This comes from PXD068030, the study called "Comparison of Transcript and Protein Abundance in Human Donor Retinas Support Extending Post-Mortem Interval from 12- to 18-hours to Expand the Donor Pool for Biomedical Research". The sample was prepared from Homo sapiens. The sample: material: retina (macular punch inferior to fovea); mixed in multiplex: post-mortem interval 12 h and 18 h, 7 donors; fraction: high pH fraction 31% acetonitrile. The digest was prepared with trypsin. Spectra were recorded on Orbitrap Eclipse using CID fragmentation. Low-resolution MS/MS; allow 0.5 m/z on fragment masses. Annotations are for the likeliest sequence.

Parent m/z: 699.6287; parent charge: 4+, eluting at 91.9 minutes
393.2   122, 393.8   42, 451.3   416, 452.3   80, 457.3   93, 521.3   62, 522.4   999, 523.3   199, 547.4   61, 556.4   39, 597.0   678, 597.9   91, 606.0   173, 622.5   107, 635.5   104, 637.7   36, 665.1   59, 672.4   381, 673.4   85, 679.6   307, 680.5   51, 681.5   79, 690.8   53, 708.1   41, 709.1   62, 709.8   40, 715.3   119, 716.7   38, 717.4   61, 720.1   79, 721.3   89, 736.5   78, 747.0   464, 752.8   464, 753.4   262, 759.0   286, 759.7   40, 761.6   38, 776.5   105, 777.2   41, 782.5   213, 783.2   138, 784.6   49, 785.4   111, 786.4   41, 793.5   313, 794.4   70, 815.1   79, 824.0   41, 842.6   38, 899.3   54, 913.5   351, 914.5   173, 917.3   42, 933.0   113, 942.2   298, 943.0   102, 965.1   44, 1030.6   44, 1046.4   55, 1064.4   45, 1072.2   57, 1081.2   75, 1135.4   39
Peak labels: 451.3 [y1 +K(+304.21)], 522.4 [y2 +A], 635.5 [y3 +I], 736.5 [y4 +T], 720.1 [y11++], 793.5 [y12++ +F], 942.2 [y15++ +PTV], 672.4 [b3 +(+304.21)-GYF], 785.4 [b4 +I], 393.2 [b4++], 913.5 [b5 +Q], 457.3 [b5++], 606.0 [b8++ +PTV], 679.6 [b9++ +F], 708.1 [b10++ +G], 815.1 [b12++ +DV], 965.1 [b15++ +QDG], 1030.6 [b16++ +M], 1081.2 [b17++ +T], 933.0 [y15-H2O++], 452.3 [y1 iso1], 523.3 [y2 iso1], 673.4 [b3 iso1], 786.4 [b4 iso1], 914.5 [b5 iso1]
Assignment: (+304.21)-GYFIQPTVFGDVQDGMTIAK(+304.21)
Confidence: near certain
Close rivals: none close
Chemical formula: C116[13C]14H201N25[15N]4O36S | Matched intensity: 52% | Cleavages seen: 12 of 19 | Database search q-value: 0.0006 | Species: Homo sapiens | Observed mass: 2794.486 Da